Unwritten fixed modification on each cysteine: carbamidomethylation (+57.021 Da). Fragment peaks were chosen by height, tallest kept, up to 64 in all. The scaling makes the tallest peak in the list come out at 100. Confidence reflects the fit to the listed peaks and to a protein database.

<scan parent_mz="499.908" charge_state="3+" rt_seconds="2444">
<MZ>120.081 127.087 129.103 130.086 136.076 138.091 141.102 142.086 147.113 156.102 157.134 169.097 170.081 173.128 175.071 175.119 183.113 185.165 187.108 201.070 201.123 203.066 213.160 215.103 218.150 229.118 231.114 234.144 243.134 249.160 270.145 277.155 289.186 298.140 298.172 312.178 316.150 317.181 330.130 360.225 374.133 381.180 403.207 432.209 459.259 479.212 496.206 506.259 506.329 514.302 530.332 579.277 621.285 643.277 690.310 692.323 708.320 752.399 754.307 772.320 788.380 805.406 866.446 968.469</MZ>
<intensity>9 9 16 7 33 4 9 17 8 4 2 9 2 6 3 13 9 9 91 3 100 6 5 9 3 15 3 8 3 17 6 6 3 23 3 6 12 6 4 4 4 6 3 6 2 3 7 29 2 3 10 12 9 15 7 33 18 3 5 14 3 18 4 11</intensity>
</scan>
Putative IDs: {"DVDSLYIADGHHR": "confident, 99%"}
Modifications: none | Molecular formula: C64H96N20O22 | Calculated monoisotopic mass: 1496.7008 Da | Share of listed intensity explained: 42% | Bond coverage: 9 of 12 | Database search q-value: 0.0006
Peak assignments: immonium Y 136.076 | y1 175.119 | a2 187.108 | b2 215.103 | DSL-18 internal 298.140 | y2 312.178 | DSL internal 316.150 | b3 330.130 | y7^2 403.207 | y3-17 432.209 | DSLY internal 479.212 | y4 506.259 | y5 621.285 | y6 692.323 | b7-18 788.380 | y7 805.406 | y8 968.469

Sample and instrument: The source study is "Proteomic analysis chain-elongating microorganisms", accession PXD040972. The sample: organism: Clostridium kluyveri-dominated enrichment culture; material: cell pellet; medium: mineral medium. Digestion of the proteins employed trypsin. The spectra come from Q Exactive, and fragmentation was by HCD.